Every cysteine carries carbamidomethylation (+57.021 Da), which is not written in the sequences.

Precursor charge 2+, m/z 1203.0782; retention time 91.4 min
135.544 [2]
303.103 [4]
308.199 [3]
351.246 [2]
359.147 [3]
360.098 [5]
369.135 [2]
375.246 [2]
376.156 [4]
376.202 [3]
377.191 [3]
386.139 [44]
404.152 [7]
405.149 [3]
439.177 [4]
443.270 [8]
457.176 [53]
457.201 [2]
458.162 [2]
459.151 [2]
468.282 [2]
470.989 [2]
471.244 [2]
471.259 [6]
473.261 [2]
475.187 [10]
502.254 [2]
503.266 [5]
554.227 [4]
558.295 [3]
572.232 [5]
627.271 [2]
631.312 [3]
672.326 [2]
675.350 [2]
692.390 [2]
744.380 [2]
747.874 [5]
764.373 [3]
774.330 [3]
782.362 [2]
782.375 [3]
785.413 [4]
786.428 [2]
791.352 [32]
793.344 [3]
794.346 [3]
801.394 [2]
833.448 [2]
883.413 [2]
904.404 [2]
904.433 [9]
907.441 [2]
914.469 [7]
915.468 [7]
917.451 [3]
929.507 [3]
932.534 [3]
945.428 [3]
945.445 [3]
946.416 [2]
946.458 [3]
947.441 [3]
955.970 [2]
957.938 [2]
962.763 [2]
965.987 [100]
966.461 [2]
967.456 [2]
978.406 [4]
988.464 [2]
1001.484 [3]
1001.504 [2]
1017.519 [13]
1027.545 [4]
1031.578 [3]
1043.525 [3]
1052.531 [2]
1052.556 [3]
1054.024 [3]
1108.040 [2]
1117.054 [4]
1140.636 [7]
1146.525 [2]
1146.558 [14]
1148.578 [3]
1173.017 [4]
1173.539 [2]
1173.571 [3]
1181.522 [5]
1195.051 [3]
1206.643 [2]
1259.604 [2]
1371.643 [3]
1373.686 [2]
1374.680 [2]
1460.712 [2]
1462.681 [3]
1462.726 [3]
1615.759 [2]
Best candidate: (fo)-M(ox)EIAPPVYSNIELICQGAEAR, 40% or (fo)-MEIAP(ox)PVYSNIELICQGAEAR, 25% or (fo)-MEIAPP(ox)VYSNIELICQGAEAR, 25%
The peaks do not settle the modification site.
Neutral mass: 2404.142 Da
What each peak is (first sequence): y7 at 791.352; y10 at 1146.558; y9 at 1017.519; y8 at 904.433; y5 at 503.266; b7 at 782.375; a8 at 917.451; b7-H2O at 764.373; y6 at 631.312; b8 at 945.445; y7-NH3 at 774.330; b10 at 1146.525; y13 at 1460.712; y12 M+1 at 1374.680; y12 at 1373.686; b11 at 1259.604

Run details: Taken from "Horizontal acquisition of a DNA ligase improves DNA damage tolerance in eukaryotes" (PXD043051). The sample analysed here came from Adineta vaga. Sample details: material: whole animal soluble protein extract. The protease used was trypsin. Acquired on timsTOF Pro.